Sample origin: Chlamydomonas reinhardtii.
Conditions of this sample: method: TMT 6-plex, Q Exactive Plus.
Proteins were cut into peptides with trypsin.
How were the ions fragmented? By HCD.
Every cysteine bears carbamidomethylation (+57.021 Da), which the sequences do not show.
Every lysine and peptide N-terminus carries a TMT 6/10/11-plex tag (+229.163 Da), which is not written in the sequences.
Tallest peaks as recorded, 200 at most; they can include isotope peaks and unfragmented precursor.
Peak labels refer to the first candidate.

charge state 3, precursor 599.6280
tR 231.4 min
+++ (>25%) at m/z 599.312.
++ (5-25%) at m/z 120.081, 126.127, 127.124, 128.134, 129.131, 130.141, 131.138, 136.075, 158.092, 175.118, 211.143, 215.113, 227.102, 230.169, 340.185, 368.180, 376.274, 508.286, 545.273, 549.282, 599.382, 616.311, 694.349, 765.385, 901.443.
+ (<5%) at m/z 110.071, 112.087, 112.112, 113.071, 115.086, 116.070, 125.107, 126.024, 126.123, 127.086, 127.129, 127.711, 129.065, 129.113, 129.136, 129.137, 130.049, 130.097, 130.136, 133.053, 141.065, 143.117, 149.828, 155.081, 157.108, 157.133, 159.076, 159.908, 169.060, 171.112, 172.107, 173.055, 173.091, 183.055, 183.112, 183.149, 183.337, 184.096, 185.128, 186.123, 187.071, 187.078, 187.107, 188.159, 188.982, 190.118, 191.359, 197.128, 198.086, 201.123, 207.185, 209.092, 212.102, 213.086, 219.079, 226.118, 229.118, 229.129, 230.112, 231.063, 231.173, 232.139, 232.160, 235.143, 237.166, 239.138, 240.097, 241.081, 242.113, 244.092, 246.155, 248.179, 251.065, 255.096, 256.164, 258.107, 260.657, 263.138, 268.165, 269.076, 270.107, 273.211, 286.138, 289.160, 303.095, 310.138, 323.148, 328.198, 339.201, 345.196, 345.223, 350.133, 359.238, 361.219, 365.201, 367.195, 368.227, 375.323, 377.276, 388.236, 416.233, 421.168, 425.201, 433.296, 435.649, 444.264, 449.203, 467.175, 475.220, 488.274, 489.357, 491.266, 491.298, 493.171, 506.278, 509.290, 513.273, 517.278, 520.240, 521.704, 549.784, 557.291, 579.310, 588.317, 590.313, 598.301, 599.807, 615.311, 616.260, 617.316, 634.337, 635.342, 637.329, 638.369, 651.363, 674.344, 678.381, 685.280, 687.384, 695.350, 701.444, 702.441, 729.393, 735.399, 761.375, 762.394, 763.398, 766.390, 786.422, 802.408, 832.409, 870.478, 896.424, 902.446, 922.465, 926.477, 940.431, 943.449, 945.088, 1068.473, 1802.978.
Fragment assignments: 175.12 y1 +R, 246.16 y2 +A, 345.22 y3 +V, 508.29 y4 +Y, 637.33 y5 +E, 694.35 y6 +G, 765.39 y7 +A, 896.42 y8 +M, 1068.47 y10 +GD, 345.20 b1 +D, 416.23 b2 +A, 545.27 b3 +E, 616.31 b4 +A, 729.39 b5 +L, 786.42 b6 +G, 901.44 b7 +D, 157.11 y1-H2O, 158.09 y1-NH3, 229.13 y2-NH3, 328.20 y3-NH3, 388.24 a2, 517.28 a3, 588.32 a4, 129.07 int(AG), 143.12 int(LG-CO), 157.13 int(AL-CO), 159.08 int(GE-CO), 169.06 int(GE-H2O), 171.11 int(LG), 173.06 int(GD), 185.13 int(AL), 187.07 int(GE), 235.14 int(YV-CO), 240.10 int(AGE-H2O), 258.11 int(AGE), 263.14 int(YV), 286.14 int(LGD), 350.13 int(GEY), 421.17 int(AGEY), 449.20 int(GEYV), 112.09 imm R-NH3, 129.11 imm R, 136.08 imm Y, 230.17 whole tag, 126.12 reporter ion, 126.13 reporter ion, 127.12 reporter ion, 127.13 reporter ion, 128.13 reporter ion, 129.13 reporter ion, 129.14 reporter ion, 129.14 reporter ion, 130.14 reporter ion, 130.14 reporter ion, 131.14 reporter ion, 231.17 whole tag M+1, 509.29 y4 M+1, 617.32 b4 M+1, 695.35 y6 M+1, 766.39 y7 M+1, 902.45 b7 M+1
Top hit: DAEALGDMAGEYVAR
Estimated confidence: confident
Other candidates: none found
Modified residues: only the fixed ones
Mass error: +0.5 ppm
Intensity explained: 49%
Bonds covered: 14 of 14
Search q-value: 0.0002
Species: Chlamydomonas reinhardtii